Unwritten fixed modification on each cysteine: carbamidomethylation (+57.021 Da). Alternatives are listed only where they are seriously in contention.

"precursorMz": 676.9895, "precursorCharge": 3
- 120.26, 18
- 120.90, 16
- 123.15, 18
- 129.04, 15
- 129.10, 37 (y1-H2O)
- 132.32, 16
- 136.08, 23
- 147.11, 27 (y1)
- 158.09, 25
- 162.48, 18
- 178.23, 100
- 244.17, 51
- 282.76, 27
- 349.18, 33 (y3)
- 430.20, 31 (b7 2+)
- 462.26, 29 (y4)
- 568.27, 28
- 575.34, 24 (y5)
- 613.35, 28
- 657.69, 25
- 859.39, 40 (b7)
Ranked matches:
1. RKNEESDFEM[+15.9949]TALLSDK	very likely, 90%
Explained intensity: 35%
Source protein: GRIP and coiled-coil domain-containing protein 2-like isoform X1 (LOC113492738, A0A7E5VCZ7)
Organism: Trichoplusia ni
Order taken from the database: R1-D7, F8-A12, S15-D16

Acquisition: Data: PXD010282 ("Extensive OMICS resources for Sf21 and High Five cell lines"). Species in the dataset: Spodoptera frugiperda and Trichoplusia ni. Recorded for this sample: strain: High Five; material: cells; extract: tryptic peptides, high pH reversed-phase prefractionated; method: MaxQuant Andromeda peak list, HCD FTMS. Cleaved with trypsin. Note that fragments of known charge are reported as if singly charged.